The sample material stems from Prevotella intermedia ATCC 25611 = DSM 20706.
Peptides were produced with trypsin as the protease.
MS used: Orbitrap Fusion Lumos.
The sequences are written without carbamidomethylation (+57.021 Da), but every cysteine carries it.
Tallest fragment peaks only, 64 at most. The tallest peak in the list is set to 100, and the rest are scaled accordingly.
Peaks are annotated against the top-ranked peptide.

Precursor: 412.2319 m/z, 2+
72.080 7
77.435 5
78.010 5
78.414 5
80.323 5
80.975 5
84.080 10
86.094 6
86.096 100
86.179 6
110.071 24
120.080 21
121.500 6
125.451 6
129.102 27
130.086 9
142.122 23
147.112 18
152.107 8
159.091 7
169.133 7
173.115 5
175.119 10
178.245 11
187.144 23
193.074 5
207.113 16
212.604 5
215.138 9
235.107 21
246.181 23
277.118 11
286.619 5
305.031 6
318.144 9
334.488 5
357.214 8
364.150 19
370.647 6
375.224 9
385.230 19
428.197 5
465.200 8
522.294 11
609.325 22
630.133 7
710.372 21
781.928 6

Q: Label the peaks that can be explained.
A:
| m/z | ion |
|---|---|
| 147.11 | y1 +K |
| 246.18 | y2 +V |
| 375.22 | y3 +E |
| 522.29 | y4 +F |
| 609.33 | y5 +S |
| 710.37 | y6 +T |
| 215.14 | b2 +LT |
| 129.10 | y1-H2O |
| 130.09 | y1-NH3 |
| 357.21 | y3-H2O |
| 187.14 | a2 |
| 207.11 | internal-SF-CO |
| 235.11 | internal-SF |
| 277.12 | internal-FE |
| 364.15 | internal-SFE |
| 465.20 | internal-TSFE |
| 72.08 | imm(V) |
| 84.08 | imm(K-NH3) |
| 86.10 | imm(L/I) |
| 120.08 | imm(F) |

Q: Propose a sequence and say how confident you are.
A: LTSFEVK, firm, 99%